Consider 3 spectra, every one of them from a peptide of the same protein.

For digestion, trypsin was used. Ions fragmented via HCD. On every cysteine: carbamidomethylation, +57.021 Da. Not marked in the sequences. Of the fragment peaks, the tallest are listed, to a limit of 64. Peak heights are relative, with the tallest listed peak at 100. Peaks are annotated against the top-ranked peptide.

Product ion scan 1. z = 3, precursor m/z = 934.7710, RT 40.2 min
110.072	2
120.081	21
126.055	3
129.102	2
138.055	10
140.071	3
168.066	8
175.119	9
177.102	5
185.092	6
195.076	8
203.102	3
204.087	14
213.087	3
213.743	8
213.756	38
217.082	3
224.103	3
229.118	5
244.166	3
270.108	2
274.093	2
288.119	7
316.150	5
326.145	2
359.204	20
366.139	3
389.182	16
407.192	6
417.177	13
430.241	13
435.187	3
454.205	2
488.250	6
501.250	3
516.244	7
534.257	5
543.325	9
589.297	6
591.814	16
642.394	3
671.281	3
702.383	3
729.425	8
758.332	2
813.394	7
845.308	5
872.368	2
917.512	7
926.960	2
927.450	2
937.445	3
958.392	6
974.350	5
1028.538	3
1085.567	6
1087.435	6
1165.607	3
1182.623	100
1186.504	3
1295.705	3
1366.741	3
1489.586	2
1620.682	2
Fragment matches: 175.119 [y1], 359.204 [y3], 430.241 [y4], 543.325 [y5], 642.394 [y6], 729.425 [y7], 1028.538 [y10], 1085.567 [y11], 1182.623 [y12], 591.814 [y12 2+], 1295.705 [y13], 1366.741 [y14], 926.960 [y18 2+], 288.119 [b3], 435.187 [b4], 534.257 [b5], 1620.682 [b15], 213.087 [b2-H2O], 270.108 [b3-H2O], 417.177 [b4-H2O], 516.244 [b5-H2O], 1489.586 [b14-H2O], 203.102 [a2], 407.192 [a4], 185.092 [int PS], 217.082 [int ES], 229.118 [int VE], 316.150 [int VES], 326.145 [int PGGN], 454.205 [int PGGNQ], 110.072 [imm. H], 120.081 [imm. F]
Candidate sequences:
#1 ETGFVESAESDHM(ox)AIPGGNQSVLAPSR	99%

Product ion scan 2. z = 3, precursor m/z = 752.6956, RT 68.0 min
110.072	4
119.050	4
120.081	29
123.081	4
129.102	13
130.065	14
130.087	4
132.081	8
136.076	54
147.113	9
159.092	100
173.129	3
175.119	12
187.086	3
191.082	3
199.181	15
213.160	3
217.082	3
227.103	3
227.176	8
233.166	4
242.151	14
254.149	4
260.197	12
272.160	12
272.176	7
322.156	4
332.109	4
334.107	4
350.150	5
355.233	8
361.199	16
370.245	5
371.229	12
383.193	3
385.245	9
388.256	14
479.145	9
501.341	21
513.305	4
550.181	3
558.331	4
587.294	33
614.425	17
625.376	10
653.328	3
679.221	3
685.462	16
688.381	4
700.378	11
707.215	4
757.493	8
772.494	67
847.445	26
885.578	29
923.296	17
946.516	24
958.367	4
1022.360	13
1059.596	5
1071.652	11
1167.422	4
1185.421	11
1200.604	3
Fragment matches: 147.113 [y1], 260.197 [y2], 388.256 [y3], 501.341 [y4], 614.425 [y5], 685.462 [y6], 772.494 [y7], 885.578 [y8], 1071.652 [y9], 217.082 [b2], 332.109 [b3], 479.145 [b4], 550.181 [b5], 679.221 [b6], 923.296 [b8], 1022.360 [b9], 1185.421 [b10], 129.102 [y1-H2O], 130.087 [y1-NH3], 370.245 [y3-H2O], 371.229 [y3-NH3], 958.367 [b9-CH4SO], 1167.422 [b10-H2O], 199.181 [int LL-CO], 227.176 [int LL], 242.151 [int LQ], 254.149 [int LSA-H2O], 272.160 [int LSA], 322.156 [int YW-CO], 334.107 [int DM(ox)A], 350.150 [int YW], 355.233 [int LLQ], 385.245 [int LSAL], 136.076 [imm. Y], 159.092 [imm. W]
Candidate sequences:
#1 SEDM(ox)AEEDVYWLSALLQLK	99%

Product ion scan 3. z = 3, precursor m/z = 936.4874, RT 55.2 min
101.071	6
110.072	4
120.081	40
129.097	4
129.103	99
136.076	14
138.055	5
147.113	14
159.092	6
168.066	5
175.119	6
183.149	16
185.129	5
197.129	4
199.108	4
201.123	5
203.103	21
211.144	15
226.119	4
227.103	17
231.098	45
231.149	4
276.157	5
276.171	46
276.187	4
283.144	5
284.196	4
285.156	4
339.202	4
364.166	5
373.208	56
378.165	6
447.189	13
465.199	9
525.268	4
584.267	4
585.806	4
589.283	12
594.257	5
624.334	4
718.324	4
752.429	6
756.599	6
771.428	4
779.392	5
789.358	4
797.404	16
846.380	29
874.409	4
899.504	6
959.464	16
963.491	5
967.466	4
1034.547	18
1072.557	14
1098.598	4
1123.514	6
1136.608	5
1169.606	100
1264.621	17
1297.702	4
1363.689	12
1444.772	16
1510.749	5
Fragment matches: 147.113 [y1], 276.157 [y2], 373.208 [y3], 589.283 [y5], 718.324 [y6], 789.358 [y7], 846.380 [y8], 959.464 [y9], 1072.557 [y10], 1169.606 [y11], 1297.702 [y12], 1444.772 [y13], 1034.547 [y19 2+], 1098.598 [y20 2+], 231.098 [b2], 378.165 [b3], 465.199 [b4], 1264.621 [b11], 1363.689 [b12], 1510.749 [b13], 129.103 [y1-H2O], 447.189 [b4-H2O], 594.257 [b5-H2O], 203.103 [a2], 183.149 [int PL-CO], 199.108 [int EP-CO], 211.144 [int PL], 227.103 [int EP], 276.171 [int FK], 284.196 [int ILG], 285.156 [int NAV], 525.268 [int PLENA], 624.334 [int PLENAV], 120.081 [imm. F]
Candidate sequences:
#1 TEFSFKPLENAVFKPILGAESEPEK	99%

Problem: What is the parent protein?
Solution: Germinal-center associated nuclear protein (MCM3AP, O60318, Homo sapiens).